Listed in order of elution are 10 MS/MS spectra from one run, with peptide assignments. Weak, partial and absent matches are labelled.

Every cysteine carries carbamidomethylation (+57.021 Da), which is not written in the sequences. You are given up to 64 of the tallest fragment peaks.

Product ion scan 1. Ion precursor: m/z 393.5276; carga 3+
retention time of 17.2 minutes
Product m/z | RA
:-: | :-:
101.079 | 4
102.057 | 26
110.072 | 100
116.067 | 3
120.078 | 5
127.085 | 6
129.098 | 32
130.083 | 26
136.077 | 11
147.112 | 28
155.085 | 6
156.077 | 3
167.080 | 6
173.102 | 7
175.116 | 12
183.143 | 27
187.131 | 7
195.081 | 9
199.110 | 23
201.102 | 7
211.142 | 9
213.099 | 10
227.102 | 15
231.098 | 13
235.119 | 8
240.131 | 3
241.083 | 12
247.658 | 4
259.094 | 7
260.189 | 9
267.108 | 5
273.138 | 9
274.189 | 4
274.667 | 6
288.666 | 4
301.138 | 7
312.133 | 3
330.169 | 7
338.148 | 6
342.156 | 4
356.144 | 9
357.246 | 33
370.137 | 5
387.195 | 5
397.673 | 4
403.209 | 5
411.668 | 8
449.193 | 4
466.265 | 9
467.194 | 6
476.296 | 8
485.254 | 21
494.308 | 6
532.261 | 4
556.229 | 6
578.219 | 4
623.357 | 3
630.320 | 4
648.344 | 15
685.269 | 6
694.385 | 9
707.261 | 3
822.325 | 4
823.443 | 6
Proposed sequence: PEEEAEHPIK
Probability: 0.99
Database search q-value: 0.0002; Protein match: Protein-glutamine gamma-glutamyltransferase E (TGM3, Q08188); Precursor neutral mass: 1177.561 Da; Order taken from the database: P1-E2, P8-I9
Peak identities: {"110.072": "immonium H", "147.112": "y1+", "199.110": "a2+", "227.102": "b2+", "247.658": "y4++", "338.148": "internal AEH", "356.144": "b3+", "357.246": "y3+", "403.209": "y7-H2O++", "411.668": "b7++", "476.296": "y4-H2O+", "494.308": "y4+", "532.261": "y9-H2O++", "556.229": "b5+", "623.357": "y5+", "685.269": "b6+", "694.385": "y6+", "822.325": "b7+", "823.443": "y7+"}

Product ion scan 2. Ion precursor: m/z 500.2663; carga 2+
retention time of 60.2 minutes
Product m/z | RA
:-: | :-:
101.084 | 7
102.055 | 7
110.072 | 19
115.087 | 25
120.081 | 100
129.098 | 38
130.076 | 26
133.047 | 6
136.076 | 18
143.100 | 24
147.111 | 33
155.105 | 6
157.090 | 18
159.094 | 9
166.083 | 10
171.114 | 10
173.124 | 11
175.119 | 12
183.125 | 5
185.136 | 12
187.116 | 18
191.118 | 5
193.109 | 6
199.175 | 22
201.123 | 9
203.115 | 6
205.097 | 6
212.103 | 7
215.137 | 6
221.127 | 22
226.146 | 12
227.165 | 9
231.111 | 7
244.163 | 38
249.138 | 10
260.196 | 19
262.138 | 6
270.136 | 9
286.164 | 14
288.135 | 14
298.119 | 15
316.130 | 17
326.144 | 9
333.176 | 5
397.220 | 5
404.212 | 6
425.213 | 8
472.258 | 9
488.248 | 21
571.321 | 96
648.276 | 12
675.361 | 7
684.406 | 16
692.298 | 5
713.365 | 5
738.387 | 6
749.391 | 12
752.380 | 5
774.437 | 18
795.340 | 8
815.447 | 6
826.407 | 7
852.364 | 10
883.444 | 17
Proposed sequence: unassigned
Precursor neutral mass: 998.518 Da

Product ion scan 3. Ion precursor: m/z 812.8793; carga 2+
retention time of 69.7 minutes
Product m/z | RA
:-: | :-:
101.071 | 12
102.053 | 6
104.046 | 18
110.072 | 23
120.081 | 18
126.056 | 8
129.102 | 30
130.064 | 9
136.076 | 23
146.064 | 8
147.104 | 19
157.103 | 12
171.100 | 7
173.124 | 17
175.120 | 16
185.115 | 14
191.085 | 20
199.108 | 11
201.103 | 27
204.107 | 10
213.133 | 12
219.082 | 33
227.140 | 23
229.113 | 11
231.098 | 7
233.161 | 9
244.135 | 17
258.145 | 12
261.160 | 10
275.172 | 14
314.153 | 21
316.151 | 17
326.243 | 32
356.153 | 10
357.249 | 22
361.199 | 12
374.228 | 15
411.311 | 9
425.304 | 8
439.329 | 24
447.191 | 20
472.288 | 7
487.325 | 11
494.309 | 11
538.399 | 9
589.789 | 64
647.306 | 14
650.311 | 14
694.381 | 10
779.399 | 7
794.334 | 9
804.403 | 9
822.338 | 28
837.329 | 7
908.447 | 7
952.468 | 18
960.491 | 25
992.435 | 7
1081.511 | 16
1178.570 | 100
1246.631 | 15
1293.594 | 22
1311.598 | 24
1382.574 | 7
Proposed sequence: MSLDPEEEAEHPIK
Probability: 0.99
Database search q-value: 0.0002; Protein match: Protein-glutamine gamma-glutamyltransferase E (TGM3, Q08188); Precursor neutral mass: 1623.744 Da; Order taken from the database: M1-S2, A9-E10, P12-K14
Peak identities: {"110.072": "immonium H", "129.102": "y1-H2O+", "191.085": "a2+", "219.082": "b2+", "314.153": "b3-H2O+", "316.151": "internal SLD", "357.249": "y3+", "447.191": "b4+", "494.309": "y4+", "589.789": "y10++", "647.306": "y11++", "694.381": "y6+", "952.468": "y8+", "1081.511": "y9+", "1178.570": "y10+", "1293.594": "y11+"}

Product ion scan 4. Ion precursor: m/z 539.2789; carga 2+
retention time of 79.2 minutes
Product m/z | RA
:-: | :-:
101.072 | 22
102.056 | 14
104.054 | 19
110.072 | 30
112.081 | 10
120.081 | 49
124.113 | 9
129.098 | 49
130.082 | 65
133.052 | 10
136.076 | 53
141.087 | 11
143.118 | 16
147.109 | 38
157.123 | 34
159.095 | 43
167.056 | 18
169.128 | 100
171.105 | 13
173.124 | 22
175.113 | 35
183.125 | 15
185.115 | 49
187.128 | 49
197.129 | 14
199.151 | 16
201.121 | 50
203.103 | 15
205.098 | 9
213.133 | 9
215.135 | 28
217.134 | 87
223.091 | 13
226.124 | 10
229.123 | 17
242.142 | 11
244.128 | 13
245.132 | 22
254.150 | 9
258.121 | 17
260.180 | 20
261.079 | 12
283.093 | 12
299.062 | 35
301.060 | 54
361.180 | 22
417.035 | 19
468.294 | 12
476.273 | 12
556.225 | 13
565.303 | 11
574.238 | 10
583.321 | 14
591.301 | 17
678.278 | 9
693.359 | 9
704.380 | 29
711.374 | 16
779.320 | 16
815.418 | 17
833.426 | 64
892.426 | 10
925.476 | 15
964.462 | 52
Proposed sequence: IMELDDTLK
Probability: 0.99
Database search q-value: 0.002; Precursor neutral mass: 1076.543 Da; Order taken from the database: D6-K9
Peak identities: {"102.056": "immonium E", "104.054": "immonium M", "217.134": "a2+", "245.132": "b2+", "476.273": "y4+", "591.301": "y5+", "704.380": "y6+", "815.418": "y7-H2O+", "833.426": "y7+", "964.462": "y8+"}

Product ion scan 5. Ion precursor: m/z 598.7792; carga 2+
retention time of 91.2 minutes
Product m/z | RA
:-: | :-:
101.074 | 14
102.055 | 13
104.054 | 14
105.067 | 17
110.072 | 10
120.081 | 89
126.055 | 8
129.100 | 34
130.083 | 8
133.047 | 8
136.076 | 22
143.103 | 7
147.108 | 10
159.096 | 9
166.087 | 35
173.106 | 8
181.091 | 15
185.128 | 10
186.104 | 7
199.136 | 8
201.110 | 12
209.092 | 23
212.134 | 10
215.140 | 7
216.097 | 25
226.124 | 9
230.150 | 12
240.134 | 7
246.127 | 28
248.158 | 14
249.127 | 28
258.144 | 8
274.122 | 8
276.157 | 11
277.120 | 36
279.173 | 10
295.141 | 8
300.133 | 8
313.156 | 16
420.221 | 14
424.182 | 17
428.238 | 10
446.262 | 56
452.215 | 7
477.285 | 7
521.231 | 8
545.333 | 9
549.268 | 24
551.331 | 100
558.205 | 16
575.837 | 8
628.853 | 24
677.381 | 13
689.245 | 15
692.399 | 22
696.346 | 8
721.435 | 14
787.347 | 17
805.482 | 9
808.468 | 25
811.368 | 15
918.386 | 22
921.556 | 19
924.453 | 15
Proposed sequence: TKPSDEEMLF
Probability: 0.65
Not ruled out: another sequence or form (prob. 0.35)
Precursor neutral mass: 1195.544 Da
Peak identities: {"102.055": "immonium E", "104.054": "immonium M", "120.081": "immonium F", "166.087": "y1+", "230.150": "b2+", "279.173": "y2+", "787.347": "b7+", "918.386": "b8+"}

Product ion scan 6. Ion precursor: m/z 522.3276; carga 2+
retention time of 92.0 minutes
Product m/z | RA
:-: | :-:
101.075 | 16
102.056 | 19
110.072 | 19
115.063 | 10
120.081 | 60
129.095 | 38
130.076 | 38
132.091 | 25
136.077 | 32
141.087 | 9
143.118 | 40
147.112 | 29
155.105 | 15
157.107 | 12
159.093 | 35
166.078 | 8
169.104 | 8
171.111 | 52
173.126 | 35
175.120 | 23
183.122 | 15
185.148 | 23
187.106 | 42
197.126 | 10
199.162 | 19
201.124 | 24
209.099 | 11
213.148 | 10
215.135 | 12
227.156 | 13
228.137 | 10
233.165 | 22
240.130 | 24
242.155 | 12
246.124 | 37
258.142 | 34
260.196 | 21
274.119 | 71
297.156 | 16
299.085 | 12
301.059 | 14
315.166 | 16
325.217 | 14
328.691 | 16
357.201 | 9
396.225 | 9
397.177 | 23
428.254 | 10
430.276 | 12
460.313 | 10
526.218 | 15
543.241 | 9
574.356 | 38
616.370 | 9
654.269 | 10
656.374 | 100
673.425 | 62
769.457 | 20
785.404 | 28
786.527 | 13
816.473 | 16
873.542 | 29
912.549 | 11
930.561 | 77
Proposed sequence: LGSLVNTVLK
Probability: 0.99
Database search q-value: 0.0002; Protein match: BPI fold-containing family B member 1 (BPIFB1, Q8TDL5); Precursor neutral mass: 1042.641 Da; Order taken from the database: T7-V8
Peak identities: {"143.118": "a2+", "147.112": "y1+", "171.111": "b2+", "240.130": "b3-H2O+", "258.142": "b3+", "260.196": "y2+", "297.156": "internal VNT-H2O", "315.166": "internal VNT", "460.313": "y4+", "574.356": "y5+", "673.425": "y6+", "873.542": "y8+", "912.549": "y9-H2O+", "930.561": "y9+"}

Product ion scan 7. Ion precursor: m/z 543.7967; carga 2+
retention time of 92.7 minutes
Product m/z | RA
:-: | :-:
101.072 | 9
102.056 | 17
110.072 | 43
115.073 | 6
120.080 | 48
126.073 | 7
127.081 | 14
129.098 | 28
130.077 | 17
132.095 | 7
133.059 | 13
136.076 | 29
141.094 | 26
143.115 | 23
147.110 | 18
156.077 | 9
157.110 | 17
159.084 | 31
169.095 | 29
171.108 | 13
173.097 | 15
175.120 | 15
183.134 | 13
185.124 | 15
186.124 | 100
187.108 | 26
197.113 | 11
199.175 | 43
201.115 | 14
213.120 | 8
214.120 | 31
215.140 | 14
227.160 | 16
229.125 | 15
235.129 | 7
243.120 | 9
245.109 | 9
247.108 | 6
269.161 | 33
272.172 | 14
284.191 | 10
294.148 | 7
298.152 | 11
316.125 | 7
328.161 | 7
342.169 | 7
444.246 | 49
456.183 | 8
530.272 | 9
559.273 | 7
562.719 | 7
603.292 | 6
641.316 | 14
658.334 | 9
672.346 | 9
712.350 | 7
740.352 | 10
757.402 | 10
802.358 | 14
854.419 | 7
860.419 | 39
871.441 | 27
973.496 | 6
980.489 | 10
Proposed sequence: LLGMLDPAEK
Probability: 0.90
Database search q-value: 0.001; Protein match: Peroxiredoxin-6 (PRDX6, P30041); Precursor neutral mass: 1085.579 Da; Order taken from the database: G3-M4, P7-E9
Peak identities: {"102.056": "immonium E", "147.110": "y1+", "444.246": "y4+", "559.273": "y5+", "672.346": "y6+", "860.419": "y8+", "973.496": "y9+"}

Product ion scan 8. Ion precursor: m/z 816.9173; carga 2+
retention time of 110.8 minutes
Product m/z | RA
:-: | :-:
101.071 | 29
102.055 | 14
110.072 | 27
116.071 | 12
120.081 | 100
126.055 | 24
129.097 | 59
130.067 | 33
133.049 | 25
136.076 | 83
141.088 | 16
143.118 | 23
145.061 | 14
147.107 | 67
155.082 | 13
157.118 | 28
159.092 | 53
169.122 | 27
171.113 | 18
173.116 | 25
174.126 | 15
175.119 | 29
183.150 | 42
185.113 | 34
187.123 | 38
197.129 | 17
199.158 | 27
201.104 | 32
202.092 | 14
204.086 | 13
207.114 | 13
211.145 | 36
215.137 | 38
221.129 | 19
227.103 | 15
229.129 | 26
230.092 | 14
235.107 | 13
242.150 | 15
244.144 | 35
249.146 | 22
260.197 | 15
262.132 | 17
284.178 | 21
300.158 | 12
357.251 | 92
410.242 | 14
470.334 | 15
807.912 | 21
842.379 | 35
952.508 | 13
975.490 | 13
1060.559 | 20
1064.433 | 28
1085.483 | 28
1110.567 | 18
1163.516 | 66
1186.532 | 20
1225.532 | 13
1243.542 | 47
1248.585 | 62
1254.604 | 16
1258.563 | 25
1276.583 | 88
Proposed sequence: ELGICPDDAAVIPIK with a sodium ion in place of a proton (+21.982 Da) (unlocalised)
Probability: 0.35
Not ruled out: another sequence or form (prob. 0.65)
Precursor neutral mass: 1631.820 Da
Peak identities: {"102.055": "a1+", "215.137": "a2+", "242.150": "internal AAV", "260.197": "y2+", "300.158": "b3+", "357.251": "y3+", "470.334": "y4+", "807.912": "prec-H2O++", "1060.559": "y10+", "1064.433": "b10+", "1163.516": "b11+", "1248.585": "a12+", "1258.563": "b12-H2O+", "1276.583": "b12+"}

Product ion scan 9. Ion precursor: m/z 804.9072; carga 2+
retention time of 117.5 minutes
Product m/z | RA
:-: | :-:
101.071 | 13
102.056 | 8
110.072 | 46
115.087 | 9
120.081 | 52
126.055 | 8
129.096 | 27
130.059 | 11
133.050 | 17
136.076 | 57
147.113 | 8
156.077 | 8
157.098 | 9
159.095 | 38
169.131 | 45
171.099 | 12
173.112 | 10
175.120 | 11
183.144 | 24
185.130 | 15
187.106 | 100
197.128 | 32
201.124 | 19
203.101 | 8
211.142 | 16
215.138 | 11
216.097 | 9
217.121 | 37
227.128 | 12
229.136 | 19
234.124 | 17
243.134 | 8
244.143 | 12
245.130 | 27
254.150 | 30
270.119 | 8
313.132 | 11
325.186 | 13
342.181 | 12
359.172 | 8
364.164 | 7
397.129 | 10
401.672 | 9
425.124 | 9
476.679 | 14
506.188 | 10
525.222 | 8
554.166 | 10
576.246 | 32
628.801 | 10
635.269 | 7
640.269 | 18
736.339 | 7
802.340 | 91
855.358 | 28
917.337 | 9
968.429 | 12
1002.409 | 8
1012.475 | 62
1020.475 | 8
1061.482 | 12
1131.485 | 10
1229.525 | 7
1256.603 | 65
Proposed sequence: GVPVPFPIPEPDGCK
Probability: 0.99
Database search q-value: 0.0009; Protein match: NPC intracellular cholesterol transporter 2 (NPC2, P61916); Precursor neutral mass: 1607.800 Da; Order taken from the database: G1-V2, P5-F6, P7-I8, P9-E10, P11-D12, G13-C14
Peak identities: {"102.056": "immonium E", "120.081": "immonium F", "147.113": "y1+", "157.098": "b2+", "254.150": "b3+", "342.181": "internal PFP", "364.164": "y3+", "401.672": "y7++", "576.246": "y5+", "628.801": "y11++", "802.340": "y7+", "1012.475": "y9+", "1256.603": "y11+"}

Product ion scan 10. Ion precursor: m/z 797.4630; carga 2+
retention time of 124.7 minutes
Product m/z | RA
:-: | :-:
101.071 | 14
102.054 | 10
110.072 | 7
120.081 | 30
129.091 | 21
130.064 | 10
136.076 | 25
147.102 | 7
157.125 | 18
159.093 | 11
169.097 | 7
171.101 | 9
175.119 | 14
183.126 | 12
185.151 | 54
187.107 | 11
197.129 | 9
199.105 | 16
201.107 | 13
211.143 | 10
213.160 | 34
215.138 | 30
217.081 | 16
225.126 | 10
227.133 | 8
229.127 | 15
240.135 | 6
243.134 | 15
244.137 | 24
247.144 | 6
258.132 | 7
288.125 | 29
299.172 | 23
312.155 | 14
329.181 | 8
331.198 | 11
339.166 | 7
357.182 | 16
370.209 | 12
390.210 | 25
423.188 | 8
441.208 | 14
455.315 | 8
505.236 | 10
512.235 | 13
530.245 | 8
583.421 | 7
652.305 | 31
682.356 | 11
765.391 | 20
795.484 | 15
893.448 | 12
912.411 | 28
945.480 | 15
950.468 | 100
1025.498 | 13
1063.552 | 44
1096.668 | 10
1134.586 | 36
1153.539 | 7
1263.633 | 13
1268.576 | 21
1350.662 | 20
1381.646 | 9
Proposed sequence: ALNAQGLDVEKPLIL
Probability: 0.75
Not ruled out: another sequence or form (prob. 0.25)
Precursor neutral mass: 1592.911 Da
Peak identities: {"101.071": "immonium Q", "102.054": "immonium E", "299.172": "b3+", "370.209": "b4+", "455.315": "y4+", "583.421": "y5+", "765.391": "b8-H2O+", "1096.668": "y10+"}

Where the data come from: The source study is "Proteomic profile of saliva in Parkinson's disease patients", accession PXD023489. Taxon: Homo sapiens. Saliva in urea buffer, reduced with TCEP, alkylated with IAA, SP3 bead cleanup, trypsin/Lys-C digestion; nanoAcquity BEH C18 nanoLC (160 min gradient) coupled to Q Exactive, data-dependent top-12, label-free. Recorded for this sample: material: saliva. The digesting enzyme was trypsin. Recorded on Q Exactive.